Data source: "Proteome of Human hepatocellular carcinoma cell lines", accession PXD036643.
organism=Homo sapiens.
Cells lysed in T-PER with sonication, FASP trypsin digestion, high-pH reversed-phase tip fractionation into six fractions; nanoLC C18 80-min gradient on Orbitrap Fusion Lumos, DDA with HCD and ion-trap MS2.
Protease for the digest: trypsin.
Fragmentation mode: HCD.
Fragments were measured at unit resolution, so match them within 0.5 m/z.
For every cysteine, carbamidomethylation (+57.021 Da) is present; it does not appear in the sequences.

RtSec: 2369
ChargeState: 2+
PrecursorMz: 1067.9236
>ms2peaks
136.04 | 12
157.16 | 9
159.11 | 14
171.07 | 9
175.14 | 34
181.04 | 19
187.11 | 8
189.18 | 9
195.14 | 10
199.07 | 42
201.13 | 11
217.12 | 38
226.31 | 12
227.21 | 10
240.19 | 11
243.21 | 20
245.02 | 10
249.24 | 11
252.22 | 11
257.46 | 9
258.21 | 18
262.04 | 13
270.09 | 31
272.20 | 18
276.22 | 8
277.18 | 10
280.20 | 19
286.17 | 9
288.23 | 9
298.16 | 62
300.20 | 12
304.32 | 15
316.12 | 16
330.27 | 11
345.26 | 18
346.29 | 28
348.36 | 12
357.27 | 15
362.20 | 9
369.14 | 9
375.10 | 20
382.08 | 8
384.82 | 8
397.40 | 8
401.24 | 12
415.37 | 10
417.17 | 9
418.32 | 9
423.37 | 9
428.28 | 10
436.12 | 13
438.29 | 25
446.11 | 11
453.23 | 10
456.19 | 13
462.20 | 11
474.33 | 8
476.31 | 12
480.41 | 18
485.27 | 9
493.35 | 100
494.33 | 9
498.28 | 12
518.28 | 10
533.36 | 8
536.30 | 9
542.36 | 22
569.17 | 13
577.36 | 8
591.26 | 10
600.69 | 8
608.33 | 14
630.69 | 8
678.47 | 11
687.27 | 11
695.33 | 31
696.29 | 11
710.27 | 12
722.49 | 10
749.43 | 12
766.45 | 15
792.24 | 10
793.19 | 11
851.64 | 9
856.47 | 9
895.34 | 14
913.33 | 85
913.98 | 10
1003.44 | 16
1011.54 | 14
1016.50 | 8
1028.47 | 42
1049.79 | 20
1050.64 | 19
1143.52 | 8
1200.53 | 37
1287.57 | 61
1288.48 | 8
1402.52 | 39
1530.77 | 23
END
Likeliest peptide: ESVASMGADSGDDFASDGSSSR
Probability correct: 99%
Precursor error: -3.1 ppm
Intensity explained: 47%
Protein's organism: Homo sapiens
Order not fixed by the main ion series: A4-S5, G7-A8
Peak assignments:
y1-18	157.16
y1	175.14
a2	189.18
b2-18	199.07
b2	217.12
y2	262.04
a3	288.23
b3-18	298.16
b3	316.12
b4-18	369.14
y4	436.12
b5-18	456.19
b5	474.33
y5	493.35
y5 iso1	494.33
a6	577.36
y6-17	591.26
y6	608.33
y7	695.33
y7 iso1	696.29
y8	766.45
y9	913.33
y21(2+)	1003.44
y10	1028.47
y11	1143.52
y12	1200.53
y13	1287.57
y13 iso1	1288.48
y14	1402.52
y16	1530.77